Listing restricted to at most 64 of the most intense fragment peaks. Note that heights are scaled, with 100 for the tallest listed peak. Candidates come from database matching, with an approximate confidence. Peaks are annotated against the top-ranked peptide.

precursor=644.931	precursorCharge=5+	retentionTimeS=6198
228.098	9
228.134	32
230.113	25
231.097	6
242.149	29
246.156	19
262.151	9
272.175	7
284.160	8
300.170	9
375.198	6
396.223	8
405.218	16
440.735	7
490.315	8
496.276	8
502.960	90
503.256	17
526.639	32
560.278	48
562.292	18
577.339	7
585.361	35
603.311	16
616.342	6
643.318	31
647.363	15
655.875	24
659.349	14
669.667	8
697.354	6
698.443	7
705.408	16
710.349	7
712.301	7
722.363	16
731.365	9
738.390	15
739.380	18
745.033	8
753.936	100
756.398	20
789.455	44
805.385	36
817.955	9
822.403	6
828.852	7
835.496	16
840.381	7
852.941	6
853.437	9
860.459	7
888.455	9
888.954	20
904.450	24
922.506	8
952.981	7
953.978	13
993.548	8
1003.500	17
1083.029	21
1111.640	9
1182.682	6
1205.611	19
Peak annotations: 496.276 = y4 | 805.385 = y7 | 904.450 = y8 | 1205.611 = y11 | 603.311 = y11^2 | 852.941 = y15^2 | 888.455 = y16^2 | 952.981 = y17^2 | 1003.500 = y18^2 | 228.134 = b2 | 643.318 = b5 | 756.398 = b6 | 738.390 = b6-H2O | 739.380 = b6-NH3 | 503.256 = internal WKST | 853.437 = y15^2 M+1
Sequence: INTQWLLTSGTTEANAWKSTLVGHDTFTK (90%)
Mods: none | Backbone bonds with an ion: 11 of 28 | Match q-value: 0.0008 | Protein match: Streptavidin (P22629) | Position in protein: 128-156 | Taxon: Streptomyces avidinii | Precursor neutral mass: 3219.619 Da

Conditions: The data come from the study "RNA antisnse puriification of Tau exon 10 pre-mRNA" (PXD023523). The sample was obtained from Homo sapiens. Digestion: trypsin. Peptides were fragmented with HCD and the spectra were recorded on Q Exactive HF.